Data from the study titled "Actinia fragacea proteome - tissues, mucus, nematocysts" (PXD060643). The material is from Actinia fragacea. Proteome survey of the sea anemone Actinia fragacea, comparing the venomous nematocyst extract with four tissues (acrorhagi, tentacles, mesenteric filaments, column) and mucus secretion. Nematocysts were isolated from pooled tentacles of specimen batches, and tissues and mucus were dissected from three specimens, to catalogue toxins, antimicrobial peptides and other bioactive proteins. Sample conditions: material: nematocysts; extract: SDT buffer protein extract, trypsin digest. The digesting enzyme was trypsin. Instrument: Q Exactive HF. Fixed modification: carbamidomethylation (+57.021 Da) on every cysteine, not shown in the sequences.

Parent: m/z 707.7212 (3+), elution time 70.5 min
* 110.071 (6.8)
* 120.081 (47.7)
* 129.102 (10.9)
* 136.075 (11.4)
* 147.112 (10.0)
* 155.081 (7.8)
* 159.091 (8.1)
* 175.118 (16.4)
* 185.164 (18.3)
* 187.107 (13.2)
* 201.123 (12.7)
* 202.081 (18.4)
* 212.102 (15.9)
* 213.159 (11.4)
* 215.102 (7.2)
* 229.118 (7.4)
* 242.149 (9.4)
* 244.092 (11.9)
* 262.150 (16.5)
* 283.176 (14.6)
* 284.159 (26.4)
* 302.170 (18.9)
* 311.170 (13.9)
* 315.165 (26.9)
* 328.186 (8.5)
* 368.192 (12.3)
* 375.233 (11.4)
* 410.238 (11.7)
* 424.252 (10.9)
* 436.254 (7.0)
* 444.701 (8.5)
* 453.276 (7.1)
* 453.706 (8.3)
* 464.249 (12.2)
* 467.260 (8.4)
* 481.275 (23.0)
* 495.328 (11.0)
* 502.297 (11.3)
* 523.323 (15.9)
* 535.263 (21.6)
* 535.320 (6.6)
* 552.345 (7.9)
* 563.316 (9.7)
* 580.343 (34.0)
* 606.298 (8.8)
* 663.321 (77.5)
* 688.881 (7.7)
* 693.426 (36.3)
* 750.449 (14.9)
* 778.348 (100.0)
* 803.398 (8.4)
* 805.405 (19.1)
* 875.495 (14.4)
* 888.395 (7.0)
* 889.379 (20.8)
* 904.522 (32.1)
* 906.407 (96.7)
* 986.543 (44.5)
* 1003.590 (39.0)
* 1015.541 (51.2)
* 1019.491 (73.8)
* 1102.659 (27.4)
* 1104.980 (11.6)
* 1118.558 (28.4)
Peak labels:
m/z 175.118: y1+
m/z 262.150: y2+
m/z 375.233: y3+
m/z 535.263: y4+
m/z 606.298: y5+
m/z 663.321: y6+
m/z 778.348: y7+
m/z 906.407: y8+
m/z 453.706: y8++
m/z 1019.491: y9+
m/z 1118.558: y10+
m/z 481.275: b5+
m/z 580.343: b6+
m/z 693.426: b7+
m/z 750.449: b8+
m/z 904.522: b10+
m/z 1003.590: b11+
m/z 1102.659: b12+
m/z 888.395: y8-H2O+
m/z 889.379: y8-NH3+
m/z 444.701: y8-H2O++
m/z 464.249: b5-NH3+
m/z 563.316: b6-NH3+
m/z 552.345: a6+
m/z 155.081: internal-GP
m/z 185.164: internal-VI-CO
m/z 201.123: internal-LS
m/z 212.102: internal-PN
m/z 213.159: internal-VI
m/z 242.149: internal-IQ
m/z 244.092: internal-QD
m/z 311.170: internal-PNV
m/z 368.192: internal-GPNV
m/z 410.238: internal-PNVV
m/z 523.323: internal-PNVVI
Best hit: IGPNVVIGPGVVIQDGACLSR (prob. 0.99)
Mass error: +0.3 ppm; Bonds covered: 15 of 20